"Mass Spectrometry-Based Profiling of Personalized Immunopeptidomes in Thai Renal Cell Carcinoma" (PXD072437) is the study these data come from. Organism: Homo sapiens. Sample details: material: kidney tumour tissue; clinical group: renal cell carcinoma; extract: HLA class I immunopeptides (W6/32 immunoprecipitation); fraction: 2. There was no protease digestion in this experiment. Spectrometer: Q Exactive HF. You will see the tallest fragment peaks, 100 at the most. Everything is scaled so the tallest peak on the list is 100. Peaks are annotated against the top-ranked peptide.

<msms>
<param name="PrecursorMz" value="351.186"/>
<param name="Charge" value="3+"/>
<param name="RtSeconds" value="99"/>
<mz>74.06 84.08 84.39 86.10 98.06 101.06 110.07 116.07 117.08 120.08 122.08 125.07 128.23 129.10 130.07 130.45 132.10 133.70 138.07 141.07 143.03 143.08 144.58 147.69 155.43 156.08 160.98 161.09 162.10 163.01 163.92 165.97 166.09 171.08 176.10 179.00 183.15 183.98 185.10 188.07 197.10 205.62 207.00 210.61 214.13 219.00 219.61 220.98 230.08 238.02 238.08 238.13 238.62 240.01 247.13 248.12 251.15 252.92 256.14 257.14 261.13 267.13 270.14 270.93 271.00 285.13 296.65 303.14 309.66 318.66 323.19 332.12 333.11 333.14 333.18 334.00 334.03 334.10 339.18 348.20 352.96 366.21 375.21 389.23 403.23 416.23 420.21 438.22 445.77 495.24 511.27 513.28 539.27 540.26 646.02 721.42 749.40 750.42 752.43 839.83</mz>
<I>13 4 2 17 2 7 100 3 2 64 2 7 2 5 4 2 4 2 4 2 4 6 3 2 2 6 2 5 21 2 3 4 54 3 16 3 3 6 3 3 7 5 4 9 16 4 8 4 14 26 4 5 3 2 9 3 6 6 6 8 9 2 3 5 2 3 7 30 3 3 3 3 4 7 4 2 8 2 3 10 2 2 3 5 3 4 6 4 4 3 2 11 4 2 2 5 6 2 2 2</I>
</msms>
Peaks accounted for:
74.06: T immonium
86.10: L/I immonium
110.07: H immonium
120.08: F immonium
166.09: y1
176.10: b3(2+)
197.10: b2-NH3
210.61: b4-H2O(2+)
214.13: b2
219.61: b4(2+)
251.15: internal LH
257.14: y4(2+)
261.13: b5-H2O(2+)
270.14: b5(2+)
285.13: y2-H2O
303.14: y2
309.66: b6-H2O(2+)
318.66: b6(2+)
323.19: a3
333.18: b3-H2O
348.20: internal PLH
375.21: b7(2+)
416.23: y3
420.21: b4-H2O
438.22: b4
511.27: a5
513.28: y4
539.27: b5
749.40: b7
ID: GRHSTPLHF
P(correct): 0.99
Elemental formula: C47H70N16O12
Calculated monoisotopic mass: 1050.5359 Da
Matched intensity: 58%
Cleavages seen: 7 of 8
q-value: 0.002
Source protein: Poly [ADP-ribose] polymerase tankyrase-1 (TNKS, O95271)
Organism: Homo sapiens
Order taken from the database: G1-R2